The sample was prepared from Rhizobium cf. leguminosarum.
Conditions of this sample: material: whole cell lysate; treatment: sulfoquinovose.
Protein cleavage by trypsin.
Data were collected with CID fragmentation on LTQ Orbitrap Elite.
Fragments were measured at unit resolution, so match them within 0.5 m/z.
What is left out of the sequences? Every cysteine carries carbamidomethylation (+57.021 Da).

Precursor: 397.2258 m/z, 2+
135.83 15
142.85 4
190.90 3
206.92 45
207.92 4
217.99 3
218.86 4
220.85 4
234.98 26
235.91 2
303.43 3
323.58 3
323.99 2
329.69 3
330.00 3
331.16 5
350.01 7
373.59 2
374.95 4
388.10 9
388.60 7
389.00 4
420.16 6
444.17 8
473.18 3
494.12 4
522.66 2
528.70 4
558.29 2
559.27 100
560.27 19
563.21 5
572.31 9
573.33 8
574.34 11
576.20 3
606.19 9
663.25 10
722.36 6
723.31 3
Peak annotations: 135.83 = Y immonium; 206.92 = a2; 234.98 = b2; 331.16 = y3; 350.01 = b3; 388.10 = precursor-H2O++; 444.17 = y4; 558.29 = b5-H2O; 559.27 = y5; 560.27 = y5 isotope; 576.20 = b5; 722.36 = y6; 723.31 = y6 isotope
Top hit: AYDIIAK
Reliability: favoured
Alternatives: AYDILAK, outside chance
These differ only by I and L, which have the same mass.
Precursor neutral mass: 792.437 Da